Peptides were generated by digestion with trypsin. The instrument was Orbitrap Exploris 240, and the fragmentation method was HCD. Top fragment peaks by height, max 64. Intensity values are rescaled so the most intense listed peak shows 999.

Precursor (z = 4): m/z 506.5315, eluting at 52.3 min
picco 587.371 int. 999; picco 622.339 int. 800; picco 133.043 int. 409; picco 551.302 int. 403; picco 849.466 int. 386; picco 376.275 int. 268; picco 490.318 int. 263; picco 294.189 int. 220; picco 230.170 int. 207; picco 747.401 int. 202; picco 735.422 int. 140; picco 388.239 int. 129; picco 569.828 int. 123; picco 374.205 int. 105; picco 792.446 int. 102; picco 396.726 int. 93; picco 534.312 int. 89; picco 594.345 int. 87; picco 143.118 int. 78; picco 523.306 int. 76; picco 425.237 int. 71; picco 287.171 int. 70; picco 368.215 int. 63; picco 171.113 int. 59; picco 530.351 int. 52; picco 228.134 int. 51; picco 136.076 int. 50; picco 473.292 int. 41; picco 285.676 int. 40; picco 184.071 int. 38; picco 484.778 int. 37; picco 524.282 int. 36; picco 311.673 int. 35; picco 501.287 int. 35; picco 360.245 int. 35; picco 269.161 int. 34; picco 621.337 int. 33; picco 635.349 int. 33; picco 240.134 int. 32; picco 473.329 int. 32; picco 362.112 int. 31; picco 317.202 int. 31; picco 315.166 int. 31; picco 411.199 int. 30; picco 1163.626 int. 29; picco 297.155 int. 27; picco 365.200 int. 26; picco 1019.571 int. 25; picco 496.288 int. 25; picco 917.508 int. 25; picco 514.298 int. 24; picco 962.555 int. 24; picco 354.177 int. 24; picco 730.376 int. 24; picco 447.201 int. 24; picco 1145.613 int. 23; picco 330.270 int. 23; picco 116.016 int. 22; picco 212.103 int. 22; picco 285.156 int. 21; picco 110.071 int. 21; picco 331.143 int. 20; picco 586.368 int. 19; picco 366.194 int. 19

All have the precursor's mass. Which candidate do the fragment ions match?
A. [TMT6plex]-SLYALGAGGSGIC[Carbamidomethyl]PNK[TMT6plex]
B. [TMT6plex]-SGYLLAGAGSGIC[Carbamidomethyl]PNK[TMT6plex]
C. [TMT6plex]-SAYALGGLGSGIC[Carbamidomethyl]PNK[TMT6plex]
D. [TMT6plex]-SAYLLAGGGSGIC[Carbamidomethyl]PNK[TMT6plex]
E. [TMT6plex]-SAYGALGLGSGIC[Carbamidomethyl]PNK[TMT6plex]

The answer is C.

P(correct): 0.99
Fragment matches:
m/z 587.371: y(3)
m/z 622.339: b(4)
m/z 133.043: immonium C(cam)
m/z 551.302: b(3)
m/z 849.466: b(7)
m/z 376.275: y(1)
m/z 490.318: y(2)
m/z 294.189: y(3)^2
m/z 230.170: intact tag
m/z 747.401: y(4)
m/z 735.422: b(5)
m/z 388.239: b(2)
m/z 374.205: y(4)^2
m/z 792.446: b(6)
m/z 594.345: a(4)
m/z 143.118: LG-CO internal
m/z 523.306: a(3)
m/z 171.113: LG internal
m/z 228.134: LGG internal
m/z 136.076: immonium Y
m/z 473.292: y(2)-NH3
m/z 285.676: y(3)-NH3^2
m/z 360.245: a(2)
m/z 317.202: b(1)
m/z 315.166: GLGS internal
m/z 1163.626: b(11)
m/z 1019.571: b(9)
m/z 917.508: y(6)
m/z 962.555: b(8)
m/z 730.376: y(4)-NH3
m/z 1145.613: b(11)-H2O
m/z 212.103: PN internal
m/z 285.156: GGLG internal
m/z 331.143: GIC[Carbamidomethyl] internal